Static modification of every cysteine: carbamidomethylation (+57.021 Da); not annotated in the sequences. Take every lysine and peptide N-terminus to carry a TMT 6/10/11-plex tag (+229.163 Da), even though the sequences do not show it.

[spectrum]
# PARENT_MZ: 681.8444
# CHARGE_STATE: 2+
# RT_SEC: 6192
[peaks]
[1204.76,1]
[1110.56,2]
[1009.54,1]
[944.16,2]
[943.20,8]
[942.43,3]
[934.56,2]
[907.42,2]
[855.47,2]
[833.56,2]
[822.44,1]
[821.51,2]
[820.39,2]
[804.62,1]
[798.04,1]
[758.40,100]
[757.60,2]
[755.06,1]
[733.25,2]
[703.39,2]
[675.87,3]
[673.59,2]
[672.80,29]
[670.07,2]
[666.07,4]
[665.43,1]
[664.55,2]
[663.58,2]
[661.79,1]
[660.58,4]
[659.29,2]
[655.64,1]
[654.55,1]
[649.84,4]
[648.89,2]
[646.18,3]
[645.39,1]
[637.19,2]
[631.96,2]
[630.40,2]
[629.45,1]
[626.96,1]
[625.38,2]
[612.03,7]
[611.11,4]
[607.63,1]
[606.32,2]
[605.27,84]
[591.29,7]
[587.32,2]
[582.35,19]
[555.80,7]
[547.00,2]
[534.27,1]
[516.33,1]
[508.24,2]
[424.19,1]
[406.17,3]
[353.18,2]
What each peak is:
ion	m/z
y6-H2O	587.32
y6	605.27
y6 iso1	606.32
b4	630.40
a5	659.29
p-H2O++	672.80
b6	758.40
b7	855.47
b8-H2O	934.56
b10	1110.56
Putative IDs: {"NTNAGAPPGTAY": 0.99}
Modifications: only the fixed ones | Bonds covered: 4 of 11 | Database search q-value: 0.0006 | Taxon: Rattus norvegicus | Cleavage: one end was not made by the enzyme

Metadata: The sample was obtained from Rattus norvegicus. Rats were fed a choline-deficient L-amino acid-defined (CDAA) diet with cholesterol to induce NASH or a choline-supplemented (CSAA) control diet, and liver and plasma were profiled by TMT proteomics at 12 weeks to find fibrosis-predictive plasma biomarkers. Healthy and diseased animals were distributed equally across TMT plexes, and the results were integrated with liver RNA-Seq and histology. Conditions of this sample: strain: Han Wistar (RjHan:WI); time: 12 weeks on diet; diet: CDAA and CSAA animals mixed in one TMT plex. Proteins were proteolysed with trypsin. Data were collected with CID fragmentation on Orbitrap Fusion Lumos. Fragment tolerance: 0.5 m/z.